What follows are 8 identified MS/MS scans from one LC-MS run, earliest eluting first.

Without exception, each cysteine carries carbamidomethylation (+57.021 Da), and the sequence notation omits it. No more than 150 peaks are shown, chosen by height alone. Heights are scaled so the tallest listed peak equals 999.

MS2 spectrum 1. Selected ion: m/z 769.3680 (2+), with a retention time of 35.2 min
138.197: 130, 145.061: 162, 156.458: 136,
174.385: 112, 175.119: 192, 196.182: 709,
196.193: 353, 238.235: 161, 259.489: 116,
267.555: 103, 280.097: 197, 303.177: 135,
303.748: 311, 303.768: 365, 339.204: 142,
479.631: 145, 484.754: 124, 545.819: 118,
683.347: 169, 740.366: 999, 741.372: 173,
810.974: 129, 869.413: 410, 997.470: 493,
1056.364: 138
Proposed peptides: {"SGADPLQEGPGPEGAR": 0.90}
Modified residues: none
Calculated mass: 1536.7168 Da
Explained intensity: 46%
Precursor neutral mass: 1536.721 Da
Residues the ladder does not order: S1-G2, A3-L6, P10-E13, G14-A15
Ions assigned:
145.061: b2
175.119: y1
303.177: y3
339.204: internal PLQ
683.347: y7
740.366: y8
741.372: y8 iso1
869.413: y9
997.470: y10

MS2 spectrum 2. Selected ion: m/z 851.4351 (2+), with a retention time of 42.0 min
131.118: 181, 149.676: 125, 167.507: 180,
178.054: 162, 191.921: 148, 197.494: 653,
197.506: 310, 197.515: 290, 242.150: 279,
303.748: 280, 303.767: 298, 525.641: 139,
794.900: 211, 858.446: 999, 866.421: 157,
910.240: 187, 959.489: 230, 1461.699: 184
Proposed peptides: {"LQTNSAQTPVEWTAR": 0.90}
Modified residues: none
Calculated mass: 1700.8482 Da
Explained intensity: 34%
Precursor neutral mass: 1700.856 Da
Residues the ladder does not order: T3-Q7, P9-R15
Ions assigned:
242.150: b2
794.900: y14++
858.446: y7
959.489: y8

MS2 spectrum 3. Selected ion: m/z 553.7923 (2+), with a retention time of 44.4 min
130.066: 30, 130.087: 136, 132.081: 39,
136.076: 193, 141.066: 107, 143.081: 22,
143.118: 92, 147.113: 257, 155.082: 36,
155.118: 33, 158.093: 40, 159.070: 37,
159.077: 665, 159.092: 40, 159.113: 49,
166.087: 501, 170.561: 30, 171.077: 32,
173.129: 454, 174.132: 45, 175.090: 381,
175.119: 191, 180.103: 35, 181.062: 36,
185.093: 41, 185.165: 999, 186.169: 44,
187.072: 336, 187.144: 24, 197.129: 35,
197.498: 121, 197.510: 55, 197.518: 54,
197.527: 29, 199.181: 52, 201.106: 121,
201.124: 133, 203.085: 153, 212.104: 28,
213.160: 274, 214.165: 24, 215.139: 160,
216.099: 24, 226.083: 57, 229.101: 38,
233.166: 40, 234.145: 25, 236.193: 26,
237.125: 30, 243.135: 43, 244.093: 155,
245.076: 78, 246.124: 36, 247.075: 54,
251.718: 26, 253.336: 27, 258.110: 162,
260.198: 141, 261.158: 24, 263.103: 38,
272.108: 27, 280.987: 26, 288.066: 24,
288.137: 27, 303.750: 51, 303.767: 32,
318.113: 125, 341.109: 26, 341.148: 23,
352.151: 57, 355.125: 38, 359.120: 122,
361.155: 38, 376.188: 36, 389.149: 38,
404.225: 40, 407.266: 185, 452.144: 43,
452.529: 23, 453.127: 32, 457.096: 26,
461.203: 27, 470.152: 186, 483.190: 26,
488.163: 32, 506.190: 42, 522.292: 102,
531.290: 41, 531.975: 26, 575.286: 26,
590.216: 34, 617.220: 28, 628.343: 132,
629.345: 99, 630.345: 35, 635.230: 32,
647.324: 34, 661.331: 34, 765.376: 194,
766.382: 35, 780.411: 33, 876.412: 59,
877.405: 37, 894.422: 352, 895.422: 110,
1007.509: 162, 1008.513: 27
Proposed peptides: {"VLENEDFLK": 0.99}
Modified residues: none
Calculated mass: 1105.5655 Da
Explained intensity: 33%
Precursor neutral mass: 1105.570 Da
Residues the ladder does not order: N4-E5
Ions assigned:
130.087: y1-NH3
147.113: y1
185.165: a2
186.169: a2 iso1
213.160: b2
214.165: b2 iso1
260.198: y2
341.109: internal NED-H2O
359.120: internal NED
376.188: internal DFL
407.266: y3
488.163: internal ENED
506.190: internal NEDF
522.292: y4
765.376: y6
766.382: y6 iso1
876.412: y7-H2O
894.422: y7
895.422: y7 iso1
1007.509: y8
1008.513: y8 iso1

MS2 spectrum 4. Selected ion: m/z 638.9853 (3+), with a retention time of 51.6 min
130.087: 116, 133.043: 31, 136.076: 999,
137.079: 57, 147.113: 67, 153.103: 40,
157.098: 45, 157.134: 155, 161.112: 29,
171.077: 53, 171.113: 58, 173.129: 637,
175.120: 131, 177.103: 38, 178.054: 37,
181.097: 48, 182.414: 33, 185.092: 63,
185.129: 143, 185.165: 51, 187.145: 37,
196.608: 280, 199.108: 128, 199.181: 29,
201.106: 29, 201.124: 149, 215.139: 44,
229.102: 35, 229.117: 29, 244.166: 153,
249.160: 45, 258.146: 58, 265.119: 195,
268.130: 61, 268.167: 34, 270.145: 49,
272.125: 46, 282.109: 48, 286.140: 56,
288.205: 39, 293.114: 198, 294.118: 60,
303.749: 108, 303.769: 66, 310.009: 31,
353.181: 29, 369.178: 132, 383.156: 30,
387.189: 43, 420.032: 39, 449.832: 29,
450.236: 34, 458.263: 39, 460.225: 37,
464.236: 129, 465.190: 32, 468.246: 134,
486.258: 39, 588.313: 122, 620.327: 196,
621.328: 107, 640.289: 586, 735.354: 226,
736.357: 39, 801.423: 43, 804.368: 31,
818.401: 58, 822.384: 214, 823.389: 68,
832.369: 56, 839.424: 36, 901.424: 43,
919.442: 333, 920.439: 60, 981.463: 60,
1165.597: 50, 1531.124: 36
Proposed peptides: {"SIPTSTVFYPSDGVSTEK": 0.90}
Modified residues: none
Calculated mass: 1913.9258 Da
Explained intensity: 54%
Precursor neutral mass: 1913.934 Da
Residues the ladder does not order: S1-I2, P3-S5, T6-Y9, G13-V14, S15-E17
Ions assigned:
130.087: y1-NH3
136.076: imm. Y
137.079: imm. Y iso1
147.113: y1
157.098: internal GV
171.113: internal PT-CO
173.129: a2
181.097: internal PT-H2O
185.092: internal PS
199.108: internal PT
201.124: b2
258.146: y2-H2O
268.130: internal PTS-H2O
272.125: internal DGV
286.140: internal PTS
387.189: internal PTST
458.263: a5
460.225: y9++
464.236: y4
468.246: b5-H2O
486.258: b5
620.327: y6
621.328: y6 iso1
735.354: y7
736.357: y7 iso1
804.368: y8-H2O
822.384: y8
823.389: y8 iso1
901.424: y9-H2O
919.442: y9
920.439: y9 iso1

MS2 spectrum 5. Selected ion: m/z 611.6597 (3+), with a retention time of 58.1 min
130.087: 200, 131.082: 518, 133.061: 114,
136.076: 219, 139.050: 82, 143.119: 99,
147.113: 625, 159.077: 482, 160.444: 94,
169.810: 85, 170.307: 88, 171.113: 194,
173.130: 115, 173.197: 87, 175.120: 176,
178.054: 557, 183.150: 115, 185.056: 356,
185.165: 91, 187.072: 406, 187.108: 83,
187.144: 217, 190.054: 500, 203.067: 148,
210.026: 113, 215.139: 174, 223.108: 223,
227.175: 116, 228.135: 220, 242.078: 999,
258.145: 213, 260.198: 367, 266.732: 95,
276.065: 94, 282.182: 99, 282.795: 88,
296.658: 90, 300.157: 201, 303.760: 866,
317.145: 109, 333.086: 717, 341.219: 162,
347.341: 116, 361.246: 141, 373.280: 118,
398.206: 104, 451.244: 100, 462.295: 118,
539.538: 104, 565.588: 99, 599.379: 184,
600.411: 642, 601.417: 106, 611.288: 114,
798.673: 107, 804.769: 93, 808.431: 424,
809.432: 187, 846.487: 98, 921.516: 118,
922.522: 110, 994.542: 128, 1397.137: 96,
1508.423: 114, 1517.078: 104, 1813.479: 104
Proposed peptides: {"SAVGTLSDDSSNVVQLIK": 0.90}
Modified residues: none
Calculated mass: 1831.9527 Da
Explained intensity: 28%
Precursor neutral mass: 1831.957 Da
Residues the ladder does not order: S1-A2, G4-V13, V14-Q15
Ions assigned:
130.087: y1-NH3
131.082: a2
147.113: y1
159.077: b2
187.144: y3++
228.135: internal AVG
258.145: b3
260.198: y2
341.219: internal VQL
373.280: y3
398.206: b5-H2O
600.411: y5
601.417: y5 iso1

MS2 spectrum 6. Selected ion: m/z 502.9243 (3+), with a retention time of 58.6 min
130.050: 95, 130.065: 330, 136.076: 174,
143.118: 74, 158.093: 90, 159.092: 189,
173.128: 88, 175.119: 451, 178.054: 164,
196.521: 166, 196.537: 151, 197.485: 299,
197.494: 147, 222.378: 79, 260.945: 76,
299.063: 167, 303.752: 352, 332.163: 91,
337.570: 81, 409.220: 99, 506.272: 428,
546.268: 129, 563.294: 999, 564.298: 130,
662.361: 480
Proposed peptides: {"CTVAGWGLVGPYAR": 0.90}
Modified residues: only the fixed ones
Calculated mass: 1505.7449 Da
Explained intensity: 59%
Precursor neutral mass: 1505.751 Da
Residues the ladder does not order: C1-L8, Y12-A13
Ions assigned:
136.076: imm. Y
158.093: y1-NH3
159.092: imm. W
175.119: y1
332.163: internal PYA
409.220: y3
506.272: y4
546.268: y5-NH3
563.294: y5
564.298: y5 iso1
662.361: y6

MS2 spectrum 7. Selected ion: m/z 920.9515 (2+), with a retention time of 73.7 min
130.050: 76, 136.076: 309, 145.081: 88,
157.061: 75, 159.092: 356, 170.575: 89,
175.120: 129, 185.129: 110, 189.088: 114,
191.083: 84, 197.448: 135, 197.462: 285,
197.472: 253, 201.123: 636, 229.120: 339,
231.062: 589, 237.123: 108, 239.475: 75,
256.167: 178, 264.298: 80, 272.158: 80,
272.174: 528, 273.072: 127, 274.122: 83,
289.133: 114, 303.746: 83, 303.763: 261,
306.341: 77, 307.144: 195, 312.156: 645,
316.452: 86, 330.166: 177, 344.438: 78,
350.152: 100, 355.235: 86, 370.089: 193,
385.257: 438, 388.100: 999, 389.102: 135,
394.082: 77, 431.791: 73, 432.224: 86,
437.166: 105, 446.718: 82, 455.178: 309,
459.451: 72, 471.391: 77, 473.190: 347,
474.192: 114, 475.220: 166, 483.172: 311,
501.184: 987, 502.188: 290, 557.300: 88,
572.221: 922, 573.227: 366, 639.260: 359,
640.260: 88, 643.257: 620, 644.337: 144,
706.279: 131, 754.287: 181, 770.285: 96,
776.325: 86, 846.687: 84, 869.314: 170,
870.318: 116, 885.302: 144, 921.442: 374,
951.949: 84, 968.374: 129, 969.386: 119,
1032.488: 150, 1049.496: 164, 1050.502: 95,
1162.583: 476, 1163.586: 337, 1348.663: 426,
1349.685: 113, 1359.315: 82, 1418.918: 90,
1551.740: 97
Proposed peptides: {"DITYWIQNYSGDLPR": 0.99}
Modified residues: none
Calculated mass: 1839.8792 Da
Explained intensity: 32%
Precursor neutral mass: 1839.888 Da
Residues the ladder does not order: D1-I2, Q7-Y9, G11-D12
Ions assigned:
136.076: imm. Y
159.092: imm. W
175.120: y1
201.123: a2
229.120: b2
272.174: y2
312.156: b3-H2O
330.166: b3
385.257: y3
475.220: b4-H2O
557.300: y5
644.337: y6
1032.488: y9-NH3
1049.496: y9
1050.502: y9 iso1
1162.583: y10
1163.586: y10 iso1
1348.663: y11
1551.740: b13-H2O

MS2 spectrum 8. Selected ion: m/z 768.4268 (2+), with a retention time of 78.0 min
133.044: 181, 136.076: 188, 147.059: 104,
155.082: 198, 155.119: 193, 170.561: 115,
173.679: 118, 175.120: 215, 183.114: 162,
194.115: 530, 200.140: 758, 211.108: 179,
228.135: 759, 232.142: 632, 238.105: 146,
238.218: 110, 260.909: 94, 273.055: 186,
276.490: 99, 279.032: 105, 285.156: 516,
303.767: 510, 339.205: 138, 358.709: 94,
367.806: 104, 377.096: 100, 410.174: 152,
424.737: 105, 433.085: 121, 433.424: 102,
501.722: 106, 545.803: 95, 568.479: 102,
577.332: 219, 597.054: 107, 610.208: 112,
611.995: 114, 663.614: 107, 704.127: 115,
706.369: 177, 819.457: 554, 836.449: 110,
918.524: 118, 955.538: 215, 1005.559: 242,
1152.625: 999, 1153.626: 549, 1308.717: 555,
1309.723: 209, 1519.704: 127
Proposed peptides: {"NIGVFSVIETLSTR": 0.99}
Modified residues: none
Calculated mass: 1534.8355 Da
Explained intensity: 51%
Precursor neutral mass: 1534.839 Da
Residues the ladder does not order: N1-I2, T10-T13
Ions assigned:
175.120: y1
200.140: a2
211.108: b2-NH3
228.135: b2
285.156: b3
577.332: y5
706.369: y6
819.457: y7
918.524: y8
1005.559: y9
1152.625: y10
1153.626: y10 iso1
1308.717: y12
1309.723: y12 iso1

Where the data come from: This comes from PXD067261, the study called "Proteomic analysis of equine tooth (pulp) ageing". This one is from Equus caballus. Conditions of this sample: material: dental pulp of cheek tooth; extract: guanidine hydrochloride extract. Proteins were digested with trypsin. These spectra were measured on Q Exactive HF.